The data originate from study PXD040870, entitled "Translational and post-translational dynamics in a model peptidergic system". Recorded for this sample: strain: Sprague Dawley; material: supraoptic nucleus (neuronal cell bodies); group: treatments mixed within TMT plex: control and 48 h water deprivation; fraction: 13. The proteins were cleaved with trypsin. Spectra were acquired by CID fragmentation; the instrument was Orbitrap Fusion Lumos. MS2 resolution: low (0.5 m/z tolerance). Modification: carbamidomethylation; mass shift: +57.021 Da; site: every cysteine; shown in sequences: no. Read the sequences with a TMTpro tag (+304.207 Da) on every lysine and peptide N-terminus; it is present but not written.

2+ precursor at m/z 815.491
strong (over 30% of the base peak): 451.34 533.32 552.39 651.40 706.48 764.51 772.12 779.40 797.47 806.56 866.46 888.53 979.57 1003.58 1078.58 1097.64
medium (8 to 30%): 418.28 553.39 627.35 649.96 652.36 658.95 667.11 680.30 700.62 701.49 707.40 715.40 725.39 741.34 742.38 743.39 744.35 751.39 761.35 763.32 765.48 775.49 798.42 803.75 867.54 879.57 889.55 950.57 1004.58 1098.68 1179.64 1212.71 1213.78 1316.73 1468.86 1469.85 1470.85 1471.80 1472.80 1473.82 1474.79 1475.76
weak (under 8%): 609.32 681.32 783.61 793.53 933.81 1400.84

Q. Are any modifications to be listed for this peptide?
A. No modifications to list.

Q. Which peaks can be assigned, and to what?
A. 451.34 is y1+, 552.39 is y2+, 651.40 is y3+, 764.51 is y4+, 879.57 is y5+, 950.57 is y6+, 1097.64 is y7+, 1212.71 is y8+, 418.28 is b1+, 533.32 is b2+, 680.30 is b3+, 751.39 is b4+, 866.46 is b5+, 979.57 is b6+, 1078.58 is b7+, 1179.64 is b8+, 806.56 is parent-H2O++, 553.39 is y2+ M+1, 681.32 is b3+ M+1, 765.48 is y4+ M+1, 867.54 is b5+ M+1, 1098.68 is y7+ M+1, 1213.78 is y8+ M+1

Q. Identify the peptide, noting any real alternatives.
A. IDFADIVTK
Estimated confidence: 99%

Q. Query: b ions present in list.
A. b1, b2, b3, b4, b5, b6, b7 and b8.

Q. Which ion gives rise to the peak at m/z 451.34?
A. m/z 451.34 = y1+; the last residue (K), charge 1+.